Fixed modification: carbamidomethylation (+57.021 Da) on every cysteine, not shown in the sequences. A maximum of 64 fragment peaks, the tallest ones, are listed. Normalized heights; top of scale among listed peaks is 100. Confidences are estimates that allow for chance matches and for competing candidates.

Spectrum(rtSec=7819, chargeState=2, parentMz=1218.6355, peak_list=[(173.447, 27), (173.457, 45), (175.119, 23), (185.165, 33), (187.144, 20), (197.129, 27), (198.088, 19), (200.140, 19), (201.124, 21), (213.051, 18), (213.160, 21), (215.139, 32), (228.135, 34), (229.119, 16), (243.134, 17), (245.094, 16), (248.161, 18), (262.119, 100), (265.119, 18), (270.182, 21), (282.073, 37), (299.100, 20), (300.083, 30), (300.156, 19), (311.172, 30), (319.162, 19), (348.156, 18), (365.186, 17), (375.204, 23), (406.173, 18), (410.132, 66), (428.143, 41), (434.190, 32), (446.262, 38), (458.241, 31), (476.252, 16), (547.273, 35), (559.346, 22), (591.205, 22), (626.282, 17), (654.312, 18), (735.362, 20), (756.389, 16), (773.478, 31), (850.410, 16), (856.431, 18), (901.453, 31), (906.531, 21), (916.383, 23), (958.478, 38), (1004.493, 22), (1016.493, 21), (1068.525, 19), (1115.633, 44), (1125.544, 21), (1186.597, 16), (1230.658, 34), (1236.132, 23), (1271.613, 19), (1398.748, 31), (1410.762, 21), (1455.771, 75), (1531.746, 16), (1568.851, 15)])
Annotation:
y4: 446.262
y5 +L: 559.346
y7 +TL: 773.478
y10 +NLD: 1115.633
y11 +N[+0.9840]: 1230.658
y13 +PA: 1398.748
y14 +G: 1455.771
y15 +I: 1568.851
b2 +FN: 262.119
b3 +I: 375.204
b4 +T: 476.252
y2-H2O: 200.140
y2-NH3: 201.124
b2-NH3: 245.094
b4-H2O: 458.241
b8-H2O: 850.410
b15-NH3: 1531.746
internal-DLA: 300.156
internal-PAN[+0.9840]NLD: 626.282
Peptide call: FNITYTGAIGPAN[+0.9840]NLDTLLDLAK
Certainty: 95%
Mods: deamidation on N13
Calculated monoisotopic mass: 2435.2584 Da
Share of listed intensity explained: 34%
Backbone bonds with an ion: 11 of 22
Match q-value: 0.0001
Observed mass: 2435.256 Da

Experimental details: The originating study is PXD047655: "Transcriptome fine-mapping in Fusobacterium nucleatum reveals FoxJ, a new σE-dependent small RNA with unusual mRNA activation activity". The sample is from Fusobacterium nucleatum subsp. nucleatum ATCC 23726. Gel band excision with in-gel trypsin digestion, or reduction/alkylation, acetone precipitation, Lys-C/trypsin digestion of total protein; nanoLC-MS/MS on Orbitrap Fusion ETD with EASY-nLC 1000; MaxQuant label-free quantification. The sample was digested using trypsin. The instrument was Orbitrap Fusion, and the fragmentation method was HCD.